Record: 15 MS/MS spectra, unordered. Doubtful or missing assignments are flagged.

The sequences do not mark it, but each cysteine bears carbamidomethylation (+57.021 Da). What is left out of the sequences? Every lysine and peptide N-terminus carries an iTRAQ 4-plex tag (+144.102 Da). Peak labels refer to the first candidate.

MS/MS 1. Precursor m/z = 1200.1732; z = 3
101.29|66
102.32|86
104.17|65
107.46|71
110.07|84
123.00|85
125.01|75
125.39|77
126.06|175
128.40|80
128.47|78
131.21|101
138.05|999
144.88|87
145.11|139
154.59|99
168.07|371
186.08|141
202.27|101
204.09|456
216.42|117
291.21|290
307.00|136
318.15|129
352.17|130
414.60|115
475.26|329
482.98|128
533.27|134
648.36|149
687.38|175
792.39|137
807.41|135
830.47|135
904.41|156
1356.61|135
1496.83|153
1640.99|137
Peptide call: no reliable match

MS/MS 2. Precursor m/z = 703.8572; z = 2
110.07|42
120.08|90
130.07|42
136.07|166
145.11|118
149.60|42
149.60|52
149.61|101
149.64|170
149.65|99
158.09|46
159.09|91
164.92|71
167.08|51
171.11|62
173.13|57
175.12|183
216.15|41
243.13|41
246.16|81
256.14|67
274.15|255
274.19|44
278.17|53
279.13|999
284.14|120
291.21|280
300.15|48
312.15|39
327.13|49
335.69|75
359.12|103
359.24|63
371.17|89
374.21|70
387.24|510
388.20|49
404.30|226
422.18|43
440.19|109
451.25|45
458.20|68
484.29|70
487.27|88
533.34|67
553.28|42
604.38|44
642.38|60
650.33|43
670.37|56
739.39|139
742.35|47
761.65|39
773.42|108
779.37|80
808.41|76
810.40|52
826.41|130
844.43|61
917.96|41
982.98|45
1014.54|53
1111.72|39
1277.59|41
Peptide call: none found

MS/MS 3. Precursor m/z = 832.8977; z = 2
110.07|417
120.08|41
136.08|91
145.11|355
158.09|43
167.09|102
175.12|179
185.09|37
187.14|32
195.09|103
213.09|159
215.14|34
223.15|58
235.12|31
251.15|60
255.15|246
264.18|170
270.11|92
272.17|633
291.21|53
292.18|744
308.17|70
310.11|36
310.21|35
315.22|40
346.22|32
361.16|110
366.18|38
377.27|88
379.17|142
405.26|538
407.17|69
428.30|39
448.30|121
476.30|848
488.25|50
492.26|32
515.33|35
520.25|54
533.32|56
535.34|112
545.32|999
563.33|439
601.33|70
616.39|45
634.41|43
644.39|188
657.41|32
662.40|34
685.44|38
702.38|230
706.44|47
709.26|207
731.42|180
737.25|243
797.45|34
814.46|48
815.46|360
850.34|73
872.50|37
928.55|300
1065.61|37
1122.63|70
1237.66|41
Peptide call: unidentified

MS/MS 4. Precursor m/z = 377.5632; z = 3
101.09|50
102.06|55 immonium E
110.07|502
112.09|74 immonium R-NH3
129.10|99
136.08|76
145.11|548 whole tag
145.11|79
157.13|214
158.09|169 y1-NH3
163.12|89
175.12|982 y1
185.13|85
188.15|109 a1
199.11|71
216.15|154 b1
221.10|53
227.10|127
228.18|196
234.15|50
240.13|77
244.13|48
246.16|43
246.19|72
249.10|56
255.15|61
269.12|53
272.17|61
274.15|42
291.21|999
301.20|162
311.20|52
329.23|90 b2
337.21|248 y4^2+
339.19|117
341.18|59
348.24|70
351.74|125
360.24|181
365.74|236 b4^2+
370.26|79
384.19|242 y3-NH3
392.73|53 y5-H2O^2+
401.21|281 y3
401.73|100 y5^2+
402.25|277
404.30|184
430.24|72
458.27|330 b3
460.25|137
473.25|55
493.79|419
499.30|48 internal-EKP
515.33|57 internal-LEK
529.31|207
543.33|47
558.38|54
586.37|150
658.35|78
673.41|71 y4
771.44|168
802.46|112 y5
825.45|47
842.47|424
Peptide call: ALEKPER
Confidence: fair, 70%
Could also be: nothing close

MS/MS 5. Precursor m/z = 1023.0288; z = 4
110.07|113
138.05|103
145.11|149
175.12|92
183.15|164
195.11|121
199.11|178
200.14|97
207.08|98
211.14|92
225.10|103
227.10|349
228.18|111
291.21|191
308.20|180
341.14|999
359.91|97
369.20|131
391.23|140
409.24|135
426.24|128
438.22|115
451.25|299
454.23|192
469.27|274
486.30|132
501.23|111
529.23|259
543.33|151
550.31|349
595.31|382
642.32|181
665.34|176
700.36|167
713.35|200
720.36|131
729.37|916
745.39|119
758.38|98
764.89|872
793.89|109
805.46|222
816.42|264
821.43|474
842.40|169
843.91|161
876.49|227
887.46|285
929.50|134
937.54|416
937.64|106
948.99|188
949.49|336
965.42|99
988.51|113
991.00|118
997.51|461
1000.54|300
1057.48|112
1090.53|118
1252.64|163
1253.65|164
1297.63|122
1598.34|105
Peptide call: not identified

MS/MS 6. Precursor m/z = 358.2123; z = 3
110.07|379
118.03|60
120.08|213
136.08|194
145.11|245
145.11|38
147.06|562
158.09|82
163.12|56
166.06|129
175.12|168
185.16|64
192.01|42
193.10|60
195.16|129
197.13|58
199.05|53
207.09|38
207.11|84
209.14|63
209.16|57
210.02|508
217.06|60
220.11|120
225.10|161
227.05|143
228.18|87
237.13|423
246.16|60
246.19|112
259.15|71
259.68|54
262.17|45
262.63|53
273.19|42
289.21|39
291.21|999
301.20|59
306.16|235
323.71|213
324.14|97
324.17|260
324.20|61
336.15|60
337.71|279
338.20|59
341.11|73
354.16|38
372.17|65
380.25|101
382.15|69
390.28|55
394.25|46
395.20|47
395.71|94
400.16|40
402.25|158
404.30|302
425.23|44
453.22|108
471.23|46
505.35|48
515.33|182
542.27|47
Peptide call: no confident match

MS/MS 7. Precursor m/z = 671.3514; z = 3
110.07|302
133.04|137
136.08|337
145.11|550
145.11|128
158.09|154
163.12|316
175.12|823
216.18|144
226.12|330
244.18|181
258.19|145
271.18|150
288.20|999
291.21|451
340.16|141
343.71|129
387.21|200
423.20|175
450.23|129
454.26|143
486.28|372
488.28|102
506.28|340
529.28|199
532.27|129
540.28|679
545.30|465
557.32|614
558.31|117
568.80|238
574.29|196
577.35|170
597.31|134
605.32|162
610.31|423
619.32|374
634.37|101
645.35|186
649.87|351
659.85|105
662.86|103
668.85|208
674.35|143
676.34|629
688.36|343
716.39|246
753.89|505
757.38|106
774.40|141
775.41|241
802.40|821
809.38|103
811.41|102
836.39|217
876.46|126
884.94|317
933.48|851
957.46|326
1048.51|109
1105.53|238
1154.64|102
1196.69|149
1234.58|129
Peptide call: unidentified

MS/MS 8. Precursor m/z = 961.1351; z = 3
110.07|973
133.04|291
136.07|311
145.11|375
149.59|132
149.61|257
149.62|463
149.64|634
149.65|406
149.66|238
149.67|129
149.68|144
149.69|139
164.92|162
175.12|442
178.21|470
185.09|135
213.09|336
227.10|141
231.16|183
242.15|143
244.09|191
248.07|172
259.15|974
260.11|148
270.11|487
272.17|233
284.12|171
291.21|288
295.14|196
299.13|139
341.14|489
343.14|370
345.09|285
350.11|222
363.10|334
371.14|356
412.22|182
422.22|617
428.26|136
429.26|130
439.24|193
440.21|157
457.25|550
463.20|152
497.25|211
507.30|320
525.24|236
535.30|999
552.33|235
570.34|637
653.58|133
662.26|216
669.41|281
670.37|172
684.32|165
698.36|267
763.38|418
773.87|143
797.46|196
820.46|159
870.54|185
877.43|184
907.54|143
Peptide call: none found

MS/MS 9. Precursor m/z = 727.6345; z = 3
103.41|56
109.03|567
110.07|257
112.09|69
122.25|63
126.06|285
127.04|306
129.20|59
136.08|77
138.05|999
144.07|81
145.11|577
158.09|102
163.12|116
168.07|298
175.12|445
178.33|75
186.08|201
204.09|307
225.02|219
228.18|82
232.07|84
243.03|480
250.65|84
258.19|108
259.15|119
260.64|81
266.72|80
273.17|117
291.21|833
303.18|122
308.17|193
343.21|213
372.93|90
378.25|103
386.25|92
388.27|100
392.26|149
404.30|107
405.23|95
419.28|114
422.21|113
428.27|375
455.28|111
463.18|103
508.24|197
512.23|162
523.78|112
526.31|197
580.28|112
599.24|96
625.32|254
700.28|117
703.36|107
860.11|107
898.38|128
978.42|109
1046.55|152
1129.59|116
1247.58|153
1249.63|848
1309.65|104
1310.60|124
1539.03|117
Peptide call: no confident match

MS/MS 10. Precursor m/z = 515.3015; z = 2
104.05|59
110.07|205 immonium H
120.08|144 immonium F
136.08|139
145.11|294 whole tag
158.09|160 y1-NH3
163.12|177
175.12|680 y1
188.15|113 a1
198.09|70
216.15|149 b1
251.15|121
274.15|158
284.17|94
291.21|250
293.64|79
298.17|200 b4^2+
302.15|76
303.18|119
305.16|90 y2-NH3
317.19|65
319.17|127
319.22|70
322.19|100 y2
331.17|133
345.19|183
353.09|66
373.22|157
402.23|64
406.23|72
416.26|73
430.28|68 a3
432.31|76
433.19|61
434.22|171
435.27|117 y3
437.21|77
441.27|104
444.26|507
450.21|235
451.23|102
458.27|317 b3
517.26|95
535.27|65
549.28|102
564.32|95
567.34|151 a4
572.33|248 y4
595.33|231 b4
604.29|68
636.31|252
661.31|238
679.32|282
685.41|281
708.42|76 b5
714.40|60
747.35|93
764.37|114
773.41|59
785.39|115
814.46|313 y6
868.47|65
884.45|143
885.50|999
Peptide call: ALEHLFR
Confidence: tentative, 50%
Could also be: nothing close

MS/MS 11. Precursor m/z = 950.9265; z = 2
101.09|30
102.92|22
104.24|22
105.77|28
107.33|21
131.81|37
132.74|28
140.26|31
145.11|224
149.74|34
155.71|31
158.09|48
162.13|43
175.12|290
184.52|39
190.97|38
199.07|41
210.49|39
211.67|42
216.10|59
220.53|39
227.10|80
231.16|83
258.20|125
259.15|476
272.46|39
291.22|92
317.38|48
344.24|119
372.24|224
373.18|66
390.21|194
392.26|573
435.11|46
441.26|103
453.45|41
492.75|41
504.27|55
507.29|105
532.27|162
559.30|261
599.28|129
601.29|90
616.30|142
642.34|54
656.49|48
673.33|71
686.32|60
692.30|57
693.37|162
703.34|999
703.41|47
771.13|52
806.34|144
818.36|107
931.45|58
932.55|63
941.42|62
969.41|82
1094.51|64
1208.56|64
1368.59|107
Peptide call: no confident match

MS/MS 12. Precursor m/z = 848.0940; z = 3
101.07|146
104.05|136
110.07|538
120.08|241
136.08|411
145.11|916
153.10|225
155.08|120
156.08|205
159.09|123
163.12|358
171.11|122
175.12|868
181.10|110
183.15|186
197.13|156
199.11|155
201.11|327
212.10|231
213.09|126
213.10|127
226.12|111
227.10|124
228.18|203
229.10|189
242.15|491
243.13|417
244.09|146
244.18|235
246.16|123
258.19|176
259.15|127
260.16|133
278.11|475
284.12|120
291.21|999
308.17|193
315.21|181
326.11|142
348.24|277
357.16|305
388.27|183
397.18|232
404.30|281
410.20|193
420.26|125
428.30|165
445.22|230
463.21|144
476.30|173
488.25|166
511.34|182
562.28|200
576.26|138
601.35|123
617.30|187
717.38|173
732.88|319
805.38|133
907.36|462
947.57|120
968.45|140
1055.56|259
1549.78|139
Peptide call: unassigned

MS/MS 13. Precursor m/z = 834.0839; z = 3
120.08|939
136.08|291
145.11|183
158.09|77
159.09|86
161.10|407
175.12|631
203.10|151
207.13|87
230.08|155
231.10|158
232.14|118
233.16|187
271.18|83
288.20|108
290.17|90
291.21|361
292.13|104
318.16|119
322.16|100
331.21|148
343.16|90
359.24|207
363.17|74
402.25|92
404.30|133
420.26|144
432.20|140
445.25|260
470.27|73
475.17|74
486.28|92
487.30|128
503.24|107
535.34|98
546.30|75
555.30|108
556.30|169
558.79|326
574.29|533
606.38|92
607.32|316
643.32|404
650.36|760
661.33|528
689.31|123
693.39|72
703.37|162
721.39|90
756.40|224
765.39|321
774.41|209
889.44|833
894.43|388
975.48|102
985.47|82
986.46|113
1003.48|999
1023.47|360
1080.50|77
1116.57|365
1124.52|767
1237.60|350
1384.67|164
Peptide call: no peptide assigned

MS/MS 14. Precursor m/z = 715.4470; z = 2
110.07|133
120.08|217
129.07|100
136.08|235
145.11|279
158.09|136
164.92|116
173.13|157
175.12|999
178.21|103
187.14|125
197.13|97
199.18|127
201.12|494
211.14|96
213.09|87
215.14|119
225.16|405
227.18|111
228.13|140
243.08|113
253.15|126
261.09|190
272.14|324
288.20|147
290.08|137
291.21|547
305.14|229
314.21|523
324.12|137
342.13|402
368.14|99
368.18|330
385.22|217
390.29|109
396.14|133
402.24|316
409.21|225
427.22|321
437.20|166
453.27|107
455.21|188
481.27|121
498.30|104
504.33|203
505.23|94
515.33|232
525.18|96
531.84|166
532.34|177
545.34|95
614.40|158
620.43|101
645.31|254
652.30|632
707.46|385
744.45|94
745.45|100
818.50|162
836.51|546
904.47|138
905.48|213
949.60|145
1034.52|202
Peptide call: no peptide assigned

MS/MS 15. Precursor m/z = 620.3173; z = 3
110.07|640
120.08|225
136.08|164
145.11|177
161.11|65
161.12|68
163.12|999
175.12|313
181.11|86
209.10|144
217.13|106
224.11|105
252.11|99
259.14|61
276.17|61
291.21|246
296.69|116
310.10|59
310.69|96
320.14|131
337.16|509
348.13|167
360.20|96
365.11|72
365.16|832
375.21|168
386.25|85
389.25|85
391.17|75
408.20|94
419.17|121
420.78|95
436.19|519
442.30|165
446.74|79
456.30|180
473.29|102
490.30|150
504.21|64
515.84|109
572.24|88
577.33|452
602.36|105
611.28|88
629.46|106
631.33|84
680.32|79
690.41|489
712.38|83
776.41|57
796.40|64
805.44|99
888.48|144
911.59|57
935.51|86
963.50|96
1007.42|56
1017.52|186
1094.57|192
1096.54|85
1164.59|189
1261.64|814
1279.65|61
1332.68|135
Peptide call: unidentified

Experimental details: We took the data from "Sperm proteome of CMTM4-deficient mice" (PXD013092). Source organism: Mus musculus. The sample: material: sperm; itraq mix: Cmtm4 knockout and wild type. Proteolysis: trypsin. Measured on Q Exactive.